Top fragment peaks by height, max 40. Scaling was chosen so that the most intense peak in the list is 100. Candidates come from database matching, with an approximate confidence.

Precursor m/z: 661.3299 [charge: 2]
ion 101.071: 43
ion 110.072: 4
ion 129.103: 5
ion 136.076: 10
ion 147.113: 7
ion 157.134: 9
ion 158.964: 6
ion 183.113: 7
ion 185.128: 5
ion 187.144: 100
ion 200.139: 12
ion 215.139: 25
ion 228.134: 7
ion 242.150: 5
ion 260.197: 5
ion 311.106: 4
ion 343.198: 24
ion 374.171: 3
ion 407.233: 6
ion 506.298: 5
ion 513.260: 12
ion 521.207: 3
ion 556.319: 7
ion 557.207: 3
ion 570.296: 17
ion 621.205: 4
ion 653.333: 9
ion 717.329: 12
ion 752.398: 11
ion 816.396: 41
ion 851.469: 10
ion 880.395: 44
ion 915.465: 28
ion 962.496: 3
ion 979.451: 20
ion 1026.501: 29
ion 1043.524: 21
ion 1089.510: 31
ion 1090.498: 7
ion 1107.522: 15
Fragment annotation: 147.113 -> y1; 260.197 -> y2; 407.233 -> y3; 570.296 -> y4; 717.329 -> y5; 880.395 -> y6; 1107.522 -> y8; 215.139 -> b2; 343.198 -> b3; 129.103 -> y1-18; 506.298 -> y4-64; 653.333 -> y5-64; 816.396 -> y6-64; 915.465 -> y7-64; 1043.524 -> y8-64; 1090.498 -> y8-17; 187.144 -> a2; 200.139 -> QV-28 internal; 228.134 -> QV internal; 242.150 -> LQ internal; 311.106 -> YM(ox) internal; 621.205 -> YM(ox)YM(ox) internal; 101.071 -> immonium Q; 136.076 -> immonium Y
Likeliest peptide: TLQVYM(ox)YM(ox)IK [near certain, 99%]
Mods: oxidation on M6 and oxidation on M8
Bond coverage: 8 of 9
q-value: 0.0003
From protein: Regulatory protein, ArsR (NVIE_004970, A0A060HN93)
Species: Nitrososphaera viennensis
Measured neutral mass: 1320.645 Da
Order not shown by the fragments: T1-L2

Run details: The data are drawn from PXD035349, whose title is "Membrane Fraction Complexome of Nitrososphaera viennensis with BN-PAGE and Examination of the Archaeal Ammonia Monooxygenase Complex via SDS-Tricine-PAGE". The sample derives from Nitrososphaera viennensis EN76. Recorded for this sample: strain: EN76; material: membrane fraction; medium: freshwater medium with ammonium chloride and pyruvate; setting: continuous bioreactor culture; extract: n-dodecyl-beta-D-maltoside solubilised membrane proteins, gel bands. Digest: trypsin. Acquisition instrument: Q Exactive HF. Processing: isotope clusters collapsed and converted to charge 1; other peaks left as measured.